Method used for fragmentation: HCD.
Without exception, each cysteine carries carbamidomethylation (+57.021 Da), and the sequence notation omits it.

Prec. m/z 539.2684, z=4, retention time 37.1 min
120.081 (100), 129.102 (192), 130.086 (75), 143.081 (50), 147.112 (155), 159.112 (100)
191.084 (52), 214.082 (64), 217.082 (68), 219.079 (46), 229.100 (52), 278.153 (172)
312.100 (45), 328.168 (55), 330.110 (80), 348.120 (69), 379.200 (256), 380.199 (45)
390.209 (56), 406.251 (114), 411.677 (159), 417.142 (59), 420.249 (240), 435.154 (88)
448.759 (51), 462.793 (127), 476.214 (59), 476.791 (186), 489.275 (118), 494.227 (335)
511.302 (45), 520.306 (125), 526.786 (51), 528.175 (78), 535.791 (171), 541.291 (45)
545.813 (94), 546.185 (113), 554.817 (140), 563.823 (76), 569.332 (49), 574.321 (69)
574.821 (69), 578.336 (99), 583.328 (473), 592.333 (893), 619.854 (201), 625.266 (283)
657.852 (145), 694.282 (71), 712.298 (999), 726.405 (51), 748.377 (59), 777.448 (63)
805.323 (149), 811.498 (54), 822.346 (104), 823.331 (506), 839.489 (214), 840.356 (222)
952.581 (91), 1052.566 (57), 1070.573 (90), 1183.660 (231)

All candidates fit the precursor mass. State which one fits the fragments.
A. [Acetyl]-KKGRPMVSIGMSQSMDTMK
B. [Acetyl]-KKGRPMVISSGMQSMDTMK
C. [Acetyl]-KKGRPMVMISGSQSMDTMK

B ([Acetyl]-KKGRPMVISSGMQSMDTMK). Series b and y, matched ions: 11 for A, 16 for B and 10 for C.

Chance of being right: 0.98
Labelled peaks:
y1-H2O 129.102
y1-NH3 130.086
y1 147.112
int. SM-CO 191.084
int. DT 217.082
int. SM 219.079
int. PM 229.100
y2 278.153
int. PMV 328.168
int. MDT-H2O 330.110
int. MDT 348.120
y3 379.200
y7-H2O++ 411.677
b7++ 420.249
int. SMDT 435.154
y4-H2O 476.214
b8++ 476.791
y4 494.227
b9-H2O++ 511.302
b9++ 520.306
b10-H2O++ 554.817
b10++ 563.823
b11-H2O++ 583.328
b11++ 592.333
y5 625.266
b12++ 657.852
y6-H2O 694.282
y6 712.298
a7 811.498
y7-H2O 822.346
y7-NH3 823.331
b7 839.489
y7 840.356
b8 952.581
b11 1183.660